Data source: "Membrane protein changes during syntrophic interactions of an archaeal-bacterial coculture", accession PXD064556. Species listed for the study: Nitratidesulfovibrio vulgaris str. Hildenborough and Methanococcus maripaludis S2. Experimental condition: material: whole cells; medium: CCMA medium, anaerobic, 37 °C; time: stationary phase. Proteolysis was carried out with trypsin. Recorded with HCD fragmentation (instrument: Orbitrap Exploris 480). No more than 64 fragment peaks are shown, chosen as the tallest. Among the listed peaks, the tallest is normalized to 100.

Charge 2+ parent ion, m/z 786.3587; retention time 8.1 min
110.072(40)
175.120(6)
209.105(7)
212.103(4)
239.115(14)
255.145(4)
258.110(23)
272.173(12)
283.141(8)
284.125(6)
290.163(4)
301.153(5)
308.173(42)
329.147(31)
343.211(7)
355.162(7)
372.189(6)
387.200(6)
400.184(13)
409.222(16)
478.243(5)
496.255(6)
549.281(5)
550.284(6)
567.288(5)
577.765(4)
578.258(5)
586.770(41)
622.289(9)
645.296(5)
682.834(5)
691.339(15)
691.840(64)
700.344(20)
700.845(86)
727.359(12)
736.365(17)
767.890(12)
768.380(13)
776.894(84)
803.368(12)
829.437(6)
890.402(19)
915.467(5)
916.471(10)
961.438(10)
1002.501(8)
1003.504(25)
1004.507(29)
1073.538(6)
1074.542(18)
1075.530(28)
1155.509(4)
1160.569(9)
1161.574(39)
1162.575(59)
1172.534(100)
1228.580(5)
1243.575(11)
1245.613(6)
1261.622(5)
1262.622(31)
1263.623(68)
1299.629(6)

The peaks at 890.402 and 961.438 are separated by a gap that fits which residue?
Here the gap is 71.036, a match for alanine (A) with its residue mass of 71.037.

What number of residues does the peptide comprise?
Number of residues: 17.

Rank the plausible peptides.
ADAAAPNASGTSGNPDR - 0.98

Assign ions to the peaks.
175.120 [y1+] | 258.110 [b3+] | 283.141 [int APN] | 301.153 [a4+] | 329.147 [b4+] | 372.189 [a5+] | 387.200 [y3+] | 400.184 [b5+] | 577.765 [y12-H2O++] | 578.258 [y12-NH3++] | 586.770 [y12++] | 622.289 [y13++] | 645.296 [y6+] | 803.368 [y8+] | 890.402 [y9+] | 961.438 [y10+] | 1155.509 [y12-NH3+] | 1172.534 [y12+] | 1243.575 [y13+]
Further peaks fit a co-eluting peptide: VAHTSASSNSGNLAPR, charge 2, m/z 784.90; its peaks: 272.173 [y2+] | 308.173 [b3+] | 343.211 [y3+] | 409.222 [b4+] | 496.255 [b5+] | 567.288 [b6+] | 915.467 [y9+] | 1002.501 [y10+] | 1073.538 [y11+] | 1160.569 [y12+] | 1261.622 [y13+]